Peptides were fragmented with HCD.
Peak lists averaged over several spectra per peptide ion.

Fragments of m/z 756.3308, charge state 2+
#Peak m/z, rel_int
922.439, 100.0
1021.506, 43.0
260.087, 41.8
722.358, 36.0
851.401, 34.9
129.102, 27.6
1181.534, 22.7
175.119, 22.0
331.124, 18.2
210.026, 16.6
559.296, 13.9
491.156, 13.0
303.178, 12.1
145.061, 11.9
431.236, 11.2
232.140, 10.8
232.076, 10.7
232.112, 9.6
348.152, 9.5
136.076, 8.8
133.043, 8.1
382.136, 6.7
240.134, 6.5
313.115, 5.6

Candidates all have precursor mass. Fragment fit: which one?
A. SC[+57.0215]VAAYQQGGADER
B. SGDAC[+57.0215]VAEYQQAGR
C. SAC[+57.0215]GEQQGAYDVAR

SGDAC[+57.0215]VAEYQQAGR, option B. Matched fragment ions of the b and y series: 1 for A, 14 for B and 1 for C.

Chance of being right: 99%
What each peak is: immonium C(cam) (133.043), immonium Y (136.076), b2+ (145.061), y1+ (175.119), int AC[+57.0215] (232.076), y2+ (232.140), b3+ (260.087), y3+ (303.178), b4-H2O+ (313.115), b4+ (331.124), y4+ (431.236), b5+ (491.156), y5+ (559.296), y6+ (722.358), y7+ (851.401), y8+ (922.439), y9+ (1021.506), y10+ (1181.534)